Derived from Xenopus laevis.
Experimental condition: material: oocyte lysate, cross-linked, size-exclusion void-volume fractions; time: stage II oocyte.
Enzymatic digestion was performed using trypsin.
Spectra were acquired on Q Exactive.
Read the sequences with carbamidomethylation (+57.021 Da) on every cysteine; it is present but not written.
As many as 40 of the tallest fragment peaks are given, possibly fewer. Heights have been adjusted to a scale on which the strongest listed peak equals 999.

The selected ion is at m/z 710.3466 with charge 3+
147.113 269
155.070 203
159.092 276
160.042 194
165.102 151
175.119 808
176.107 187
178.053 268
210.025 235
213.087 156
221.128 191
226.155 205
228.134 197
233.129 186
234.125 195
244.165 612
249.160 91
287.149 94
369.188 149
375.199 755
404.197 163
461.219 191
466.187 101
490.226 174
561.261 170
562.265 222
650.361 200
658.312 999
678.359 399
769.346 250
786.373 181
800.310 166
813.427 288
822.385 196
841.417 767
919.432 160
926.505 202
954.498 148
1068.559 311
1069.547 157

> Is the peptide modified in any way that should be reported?
Nope.

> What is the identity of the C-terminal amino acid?
Arginine, symbol R.

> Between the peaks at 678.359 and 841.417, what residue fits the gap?
The difference is 163.058, which corresponds to tyrosine (Y), residue mass 163.063.

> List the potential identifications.
RSLSYAYINFQQPADAER
Match probability: 90%

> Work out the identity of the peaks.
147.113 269 unknown
155.070 203 unknown
159.092 276 unknown
160.042 194 unknown
165.102 151 unknown
175.119 808 y1
176.107 187 unknown
178.053 268 unknown
210.025 235 unknown
213.087 156 unknown
221.128 191 unknown
226.155 205 unknown
228.134 197 internal IN
233.129 186 unknown
234.125 195 unknown
244.165 612 unknown
249.160 91 unknown
287.149 94 unknown
369.188 149 unknown
375.199 755 y3
404.197 163 unknown
461.219 191 unknown
466.187 101 unknown
490.226 174 y4
561.261 170 y5
562.265 222 unknown
650.361 200 a6
658.312 999 y6
678.359 399 b6
769.346 250 y7-NH3
786.373 181 y7
800.310 166 unknown
813.427 288 a7
822.385 196 unknown
841.417 767 b7
919.432 160 unknown
926.505 202 a8
954.498 148 b8
1068.559 311 b9
1069.547 157 unknown